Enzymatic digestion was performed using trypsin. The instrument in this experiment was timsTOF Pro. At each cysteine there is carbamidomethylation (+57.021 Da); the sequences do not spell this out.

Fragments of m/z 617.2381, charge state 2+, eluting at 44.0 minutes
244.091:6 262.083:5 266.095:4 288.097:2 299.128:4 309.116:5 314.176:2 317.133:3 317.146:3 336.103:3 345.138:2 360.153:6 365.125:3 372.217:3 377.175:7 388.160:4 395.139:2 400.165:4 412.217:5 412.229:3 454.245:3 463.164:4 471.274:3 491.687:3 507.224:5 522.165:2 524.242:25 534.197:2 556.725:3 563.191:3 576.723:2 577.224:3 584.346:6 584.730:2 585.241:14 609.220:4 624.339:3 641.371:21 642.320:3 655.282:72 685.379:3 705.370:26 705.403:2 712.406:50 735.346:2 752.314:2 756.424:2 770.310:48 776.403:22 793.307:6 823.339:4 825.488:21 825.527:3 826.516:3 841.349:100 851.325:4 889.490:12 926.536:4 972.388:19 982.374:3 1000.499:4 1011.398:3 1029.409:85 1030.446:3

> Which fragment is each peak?
377.175 y3 | 524.242 y4 | 655.282 y5 | 770.310 y6 | 841.349 y7 | 972.388 y8 | 1029.409 y9 | 262.083 b3 | 360.153 y3-NH3 | 507.224 y4-NH3 | 823.339 y7-H2O | 1011.398 y9-H2O | 400.165 b5-CH4SO | 336.103 M(ox)GM internal

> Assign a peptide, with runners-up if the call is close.
GM(ox)GMADMFSDR
Confidence in the match: 99%